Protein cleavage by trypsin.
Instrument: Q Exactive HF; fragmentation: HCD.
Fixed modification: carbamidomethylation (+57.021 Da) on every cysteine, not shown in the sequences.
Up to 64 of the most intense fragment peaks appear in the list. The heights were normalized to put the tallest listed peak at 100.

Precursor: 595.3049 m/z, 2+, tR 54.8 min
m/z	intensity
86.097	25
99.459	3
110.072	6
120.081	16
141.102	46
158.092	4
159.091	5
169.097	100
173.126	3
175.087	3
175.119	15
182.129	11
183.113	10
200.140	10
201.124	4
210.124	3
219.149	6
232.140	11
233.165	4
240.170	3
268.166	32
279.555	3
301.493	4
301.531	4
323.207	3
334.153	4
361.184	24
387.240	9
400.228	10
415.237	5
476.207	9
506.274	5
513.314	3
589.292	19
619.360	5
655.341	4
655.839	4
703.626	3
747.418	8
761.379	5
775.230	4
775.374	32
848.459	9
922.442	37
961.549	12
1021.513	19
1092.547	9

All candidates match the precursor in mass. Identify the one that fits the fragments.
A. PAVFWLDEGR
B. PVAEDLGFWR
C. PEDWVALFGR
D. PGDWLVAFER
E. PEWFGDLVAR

The answer is A. For the b and y ions, the match counts are 12 for A, 4 for B, 3 for C, 2 for D and 2 for E.

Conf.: 0.99
Fragment ions:
  86.10 imm(L/I)
  120.08 imm(F)
  141.10 a2
  158.09 y1-NH3
  159.09 imm(W)
  169.10 b2
  175.12 y1
  232.14 y2
  240.17 a3
  268.17 b3
  334.15 internal-FW
  361.18 y3
  387.24 a4
  415.24 b4
  476.21 y4
  589.29 y5
  775.37 y6
  922.44 y7
  1021.51 y8
  1092.55 y9